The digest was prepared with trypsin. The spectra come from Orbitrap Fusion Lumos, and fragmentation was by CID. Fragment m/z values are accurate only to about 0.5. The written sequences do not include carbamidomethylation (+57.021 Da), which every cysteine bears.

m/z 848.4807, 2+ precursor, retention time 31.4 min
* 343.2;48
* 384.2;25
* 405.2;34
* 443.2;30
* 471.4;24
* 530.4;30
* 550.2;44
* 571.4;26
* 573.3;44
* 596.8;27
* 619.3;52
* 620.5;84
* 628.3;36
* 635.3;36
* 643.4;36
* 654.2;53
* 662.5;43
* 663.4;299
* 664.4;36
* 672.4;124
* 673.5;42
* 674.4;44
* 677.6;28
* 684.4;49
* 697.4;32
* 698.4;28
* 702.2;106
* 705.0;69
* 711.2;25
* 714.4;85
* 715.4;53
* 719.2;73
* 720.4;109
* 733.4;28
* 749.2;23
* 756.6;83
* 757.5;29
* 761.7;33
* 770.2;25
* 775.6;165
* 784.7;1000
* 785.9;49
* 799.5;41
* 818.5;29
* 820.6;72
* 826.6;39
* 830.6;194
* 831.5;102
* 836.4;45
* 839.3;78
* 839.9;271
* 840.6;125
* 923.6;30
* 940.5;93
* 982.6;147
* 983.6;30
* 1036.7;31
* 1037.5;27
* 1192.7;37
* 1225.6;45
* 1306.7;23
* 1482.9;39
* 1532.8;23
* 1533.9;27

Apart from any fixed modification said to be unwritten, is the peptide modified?
No modifications to list.

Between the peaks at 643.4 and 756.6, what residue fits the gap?
The step is 113.2; leucine or isoleucine (L/I) has residue mass 113.1 and matches it.

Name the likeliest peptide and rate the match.
GREQSRPELGVNLLK - high, 99%

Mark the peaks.
775.6: b14++; 982.6: y9; 940.5: b8; 714.4: b6; 756.6: y7; 343.2: b3; 1482.9: y13; 1192.7: b11-NH3; 643.4: y6; 697.4: b6-NH3; 530.4: a5; 983.6: y9 iso1; 757.5: y7 iso1; 677.6: y12++; 1533.9: b14-NH3 iso1; 471.4: b4; 1532.8: b14-NH3; 1306.7: b12-NH3

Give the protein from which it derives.
Translation initiation factor IF-3 (infC, A0A9X5LSJ3), residues 114 to 128.